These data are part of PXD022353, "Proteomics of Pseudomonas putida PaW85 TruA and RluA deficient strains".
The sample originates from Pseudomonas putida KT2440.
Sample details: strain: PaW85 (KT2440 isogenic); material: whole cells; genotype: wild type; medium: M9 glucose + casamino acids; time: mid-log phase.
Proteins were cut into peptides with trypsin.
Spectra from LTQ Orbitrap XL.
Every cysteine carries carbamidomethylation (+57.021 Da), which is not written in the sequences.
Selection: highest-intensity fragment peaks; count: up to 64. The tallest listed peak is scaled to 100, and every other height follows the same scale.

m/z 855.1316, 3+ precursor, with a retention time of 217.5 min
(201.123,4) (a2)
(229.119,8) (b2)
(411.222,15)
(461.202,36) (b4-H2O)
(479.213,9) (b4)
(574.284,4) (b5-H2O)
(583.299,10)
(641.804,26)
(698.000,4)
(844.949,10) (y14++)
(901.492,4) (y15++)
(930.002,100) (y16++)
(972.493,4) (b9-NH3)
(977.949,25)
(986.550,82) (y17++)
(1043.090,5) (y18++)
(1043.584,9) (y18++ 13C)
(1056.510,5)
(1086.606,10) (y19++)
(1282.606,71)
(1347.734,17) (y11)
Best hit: LDYSILGLNNLELMSDKLEVRK [90%]
Mass error: +0.1 ppm
Explained intensity: 66%
Bonds covered: 8 of 21
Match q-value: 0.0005
Organism: Pseudomonas putida
Precursor neutral mass: 2562.373 Da
Residues whose order the peaks leave open: L1-D2, N9-L11, E12-K22